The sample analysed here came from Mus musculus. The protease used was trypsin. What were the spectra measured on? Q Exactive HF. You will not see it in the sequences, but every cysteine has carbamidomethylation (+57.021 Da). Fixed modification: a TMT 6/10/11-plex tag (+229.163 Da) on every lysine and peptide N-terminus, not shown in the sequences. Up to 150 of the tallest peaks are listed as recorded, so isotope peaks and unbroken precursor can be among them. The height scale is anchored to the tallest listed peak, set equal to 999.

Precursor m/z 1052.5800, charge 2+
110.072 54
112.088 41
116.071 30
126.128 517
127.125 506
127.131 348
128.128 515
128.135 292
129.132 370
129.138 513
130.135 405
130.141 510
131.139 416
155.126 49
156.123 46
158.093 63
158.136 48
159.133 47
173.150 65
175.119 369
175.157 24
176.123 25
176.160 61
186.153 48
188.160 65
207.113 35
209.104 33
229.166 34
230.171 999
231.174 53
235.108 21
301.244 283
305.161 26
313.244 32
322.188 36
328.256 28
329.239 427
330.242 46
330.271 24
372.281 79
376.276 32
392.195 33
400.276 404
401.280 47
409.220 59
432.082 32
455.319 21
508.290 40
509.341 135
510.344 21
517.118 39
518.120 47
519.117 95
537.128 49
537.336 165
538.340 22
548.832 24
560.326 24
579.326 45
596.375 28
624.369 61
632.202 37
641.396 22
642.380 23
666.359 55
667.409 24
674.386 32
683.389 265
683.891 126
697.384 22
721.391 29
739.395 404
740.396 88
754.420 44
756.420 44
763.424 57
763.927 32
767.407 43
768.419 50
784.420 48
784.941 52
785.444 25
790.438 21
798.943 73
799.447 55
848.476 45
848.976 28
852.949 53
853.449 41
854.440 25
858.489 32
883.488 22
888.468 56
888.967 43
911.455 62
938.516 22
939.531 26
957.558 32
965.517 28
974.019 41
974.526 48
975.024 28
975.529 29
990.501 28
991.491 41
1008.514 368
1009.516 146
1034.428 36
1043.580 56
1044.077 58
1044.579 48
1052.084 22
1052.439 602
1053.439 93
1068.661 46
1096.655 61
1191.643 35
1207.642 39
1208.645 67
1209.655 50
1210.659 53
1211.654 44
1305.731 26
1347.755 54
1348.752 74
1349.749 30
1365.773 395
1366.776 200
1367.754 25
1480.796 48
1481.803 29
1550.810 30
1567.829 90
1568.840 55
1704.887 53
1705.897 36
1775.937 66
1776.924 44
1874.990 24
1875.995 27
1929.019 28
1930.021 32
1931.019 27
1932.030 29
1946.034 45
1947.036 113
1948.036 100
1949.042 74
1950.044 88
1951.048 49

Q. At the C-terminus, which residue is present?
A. Arginine (R)

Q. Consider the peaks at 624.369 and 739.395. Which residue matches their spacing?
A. A difference of 115.026 is observed; it matches aspartate (D), residue mass 115.027.

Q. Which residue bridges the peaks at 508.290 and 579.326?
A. It works out to 71.036, which fits alanine (A) (residue mass 71.037).

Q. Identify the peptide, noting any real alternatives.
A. VAHSDKPGSTSAVSFR
Match confidence: probable
Next best: -

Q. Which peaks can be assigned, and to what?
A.
110.072  immonium H
112.088  immonium R-17
126.128  reporter
127.125  reporter
127.131  reporter
128.128  reporter
128.135  reporter
129.132  reporter
129.138  reporter
130.135  reporter
130.141  reporter
131.139  reporter
158.093  y1-17
175.119  y1
176.123  y1 isotope
207.113  internal-SF-28
209.104  internal-AH
230.171  whole tag
231.174  whole tag isotope
235.108  internal-SF
301.244  a1
305.161  y2-17
322.188  y2
329.239  b1
330.242  b1 isotope
372.281  a2
392.195  y3-17
400.276  b2
401.280  b2 isotope
409.220  y3
455.319  internal-KP
508.290  y4
509.341  a3
510.344  a3 isotope
537.336  b3
538.340  b3 isotope
560.326  internal-SDK
579.326  y5
596.375  a4
624.369  b4
666.359  y6
674.386  y11-18(2+)
683.389  y11(2+)
683.891  y11(2+) isotope
697.384  internal-HSDK
721.391  b5-18
739.395  b5
740.396  b5 isotope
754.420  b11-18(2+)
763.424  b11(2+)
763.927  b11(2+) isotope
767.407  y7
784.420  y13(2+)
798.943  b12(2+)
799.447  b12(2+) isotope
848.476  b13(2+)
848.976  b13(2+) isotope
852.949  y14(2+)
853.449  y14(2+) isotope
854.440  y8
883.488  b14-17(2+)
888.468  y15(2+)
888.967  y15(2+) isotope
911.455  y9
990.501  y10-18
991.491  y10-17
1008.514  y10
1009.516  y10 isotope
1043.580  p-18(2+)
1044.077  p-18(2+) isotope
1044.579  p-18(2+) 2nd isotope
1068.661  a6
1096.655  b6
1347.755  y11-18
1348.752  y11-17
1349.749  y11-17 isotope
1365.773  y11
1366.776  y11 isotope
1480.796  y12
1481.803  y12 isotope
1550.810  y13-17
1567.829  y13
1568.840  y13 isotope
1704.887  y14
1705.897  y14 isotope
1775.937  y15